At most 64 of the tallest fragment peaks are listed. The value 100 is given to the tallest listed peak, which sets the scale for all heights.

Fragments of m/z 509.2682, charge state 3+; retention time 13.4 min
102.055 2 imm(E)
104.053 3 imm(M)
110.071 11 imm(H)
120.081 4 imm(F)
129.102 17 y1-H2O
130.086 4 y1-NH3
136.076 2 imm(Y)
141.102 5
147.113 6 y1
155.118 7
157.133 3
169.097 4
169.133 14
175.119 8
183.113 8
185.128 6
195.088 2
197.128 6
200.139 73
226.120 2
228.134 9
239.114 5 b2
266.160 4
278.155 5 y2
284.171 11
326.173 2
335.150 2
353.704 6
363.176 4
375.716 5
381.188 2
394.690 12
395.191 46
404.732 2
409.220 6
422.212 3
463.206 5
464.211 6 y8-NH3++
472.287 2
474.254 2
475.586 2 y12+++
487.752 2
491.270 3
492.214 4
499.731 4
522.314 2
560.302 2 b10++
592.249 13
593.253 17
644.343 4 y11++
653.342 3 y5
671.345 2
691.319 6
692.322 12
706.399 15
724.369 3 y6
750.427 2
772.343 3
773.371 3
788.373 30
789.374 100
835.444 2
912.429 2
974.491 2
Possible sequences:
1. THKSKGYAFVEMK: 0.90
Mods: none
Precursor error: +4.5 ppm
Backbone bonds with an ion: 7 of 12
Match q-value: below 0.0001
Protein match: RNP-1 like RNA-binding protein (Amuc_0967, B2UQR4)
Protein positions: 136-148
Species: Akkermansia muciniphila
Measured neutral mass: 1524.783 Da
Another precursor seems to contribute: NIPVEQGCR, charge 2, m/z 508.26; its peaks: 175.12 = y1; 228.13 = b2; 335.15 = y3; 463.21 = y4; 592.25 = y5; 691.32 = y6; 788.37 = y7

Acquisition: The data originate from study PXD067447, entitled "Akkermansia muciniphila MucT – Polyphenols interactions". Source organism: Akkermansia muciniphila ATCC BAA-835. Digestion of the proteins employed trypsin. Measured on Orbitrap Exploris 480 (HCD).